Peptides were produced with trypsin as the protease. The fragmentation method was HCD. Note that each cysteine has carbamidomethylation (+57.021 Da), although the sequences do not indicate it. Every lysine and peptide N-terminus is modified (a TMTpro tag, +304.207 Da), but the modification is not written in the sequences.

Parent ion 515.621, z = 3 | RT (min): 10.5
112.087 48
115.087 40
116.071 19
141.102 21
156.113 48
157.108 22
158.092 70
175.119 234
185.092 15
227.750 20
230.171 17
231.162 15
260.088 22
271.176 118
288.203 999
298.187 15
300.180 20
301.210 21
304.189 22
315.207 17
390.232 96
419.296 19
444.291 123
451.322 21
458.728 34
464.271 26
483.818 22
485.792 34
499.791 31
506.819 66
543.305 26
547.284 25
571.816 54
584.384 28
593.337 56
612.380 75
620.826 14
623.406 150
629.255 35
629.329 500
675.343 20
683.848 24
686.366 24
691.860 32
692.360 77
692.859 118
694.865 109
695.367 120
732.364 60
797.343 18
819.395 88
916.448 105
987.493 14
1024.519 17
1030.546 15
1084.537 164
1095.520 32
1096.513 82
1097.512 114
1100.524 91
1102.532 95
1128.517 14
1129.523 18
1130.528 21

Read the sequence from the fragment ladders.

The neutral mass calculated from the precursor m/z 515.621 and charge 3+ is 1543.841 Da.

y ladder from the C-terminus, baseline water + proton = 19.018:
y1 175.119: +156.101 = R
y2 288.203: +113.084 = L/I
y ion 547.284: +259.081 = a mass that would fit C(+57.02) + V, or M + Q
y ion 675.343: +128.059 = a mass that would fit Q, or A + G
y ion 732.364: +57.021 = G
y ion 819.395: +87.031 = S
y ion 916.448: +97.053 = P
y ion 987.493: +71.045 = A
y ion 1084.537: +97.044 = P
From the last y ion up to MH+: 460.31 = R with the terminal +304.21

Partial sequence: RPAPSG[gap 128.059][gap 259.081]LR. L stands for leucine or isoleucine, which have the same mass.

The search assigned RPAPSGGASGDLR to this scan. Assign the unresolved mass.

GA weighs 128.059, for the gap of 128.059.
SGD weighs 259.080, for the gap of 259.081.
The whole peptide comes to 1543.839 Da, against 1543.841 measured.

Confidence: high, 99%
Peak assignments: 112.087 [imm(R-NH3)], 157.108 [y1-H2O+], 158.092 [y1-NH3+], 175.119 [y1+], 185.092 [internal-PS], 231.162 [b1++], 260.088 [internal-SGD], 271.176 [y2-NH3+], 288.203 [y2+], 315.207 [b3++], 458.728 [y10++], 464.271 [b7++], 499.791 [b8++], 543.305 [b9++], 547.284 [y5+], 571.816 [b10++], 612.380 [b3-NH3+], 629.329 [b11++], 675.343 [y7+], 732.364 [y8+], 819.395 [y9+], 916.448 [y10+], 987.493 [y11+], 1084.537 [y12+]